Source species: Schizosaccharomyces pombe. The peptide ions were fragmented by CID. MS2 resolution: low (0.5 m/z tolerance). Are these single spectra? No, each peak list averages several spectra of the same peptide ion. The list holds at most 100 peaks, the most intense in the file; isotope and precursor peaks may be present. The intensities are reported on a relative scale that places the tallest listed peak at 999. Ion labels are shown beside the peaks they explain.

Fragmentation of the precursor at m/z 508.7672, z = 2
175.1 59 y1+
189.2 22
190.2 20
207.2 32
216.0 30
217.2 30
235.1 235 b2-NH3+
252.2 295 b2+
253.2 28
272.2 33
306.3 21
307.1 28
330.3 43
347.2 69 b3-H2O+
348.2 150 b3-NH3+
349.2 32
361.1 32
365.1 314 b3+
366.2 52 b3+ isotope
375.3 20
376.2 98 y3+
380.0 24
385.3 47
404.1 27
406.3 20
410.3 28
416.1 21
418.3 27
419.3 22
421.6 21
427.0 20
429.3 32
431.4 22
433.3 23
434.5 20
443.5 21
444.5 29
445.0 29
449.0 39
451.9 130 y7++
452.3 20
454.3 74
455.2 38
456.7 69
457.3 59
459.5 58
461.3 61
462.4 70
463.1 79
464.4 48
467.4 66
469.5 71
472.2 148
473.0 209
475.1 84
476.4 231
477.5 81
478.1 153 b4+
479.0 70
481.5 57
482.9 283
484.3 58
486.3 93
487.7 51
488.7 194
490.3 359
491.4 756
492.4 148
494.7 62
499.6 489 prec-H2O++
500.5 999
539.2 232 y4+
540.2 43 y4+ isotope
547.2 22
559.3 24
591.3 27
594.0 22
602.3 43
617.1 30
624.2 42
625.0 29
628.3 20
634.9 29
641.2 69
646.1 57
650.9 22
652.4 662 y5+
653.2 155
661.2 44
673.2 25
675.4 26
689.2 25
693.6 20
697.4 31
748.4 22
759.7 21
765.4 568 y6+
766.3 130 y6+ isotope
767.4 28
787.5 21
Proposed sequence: NHILYSNR
Chance of being right: 99%
Modifications: none
Formula: C44H69N15O13
Share of listed intensity explained: 37%
Organism: Schizosaccharomyces pombe
Order taken from the database: S6-N7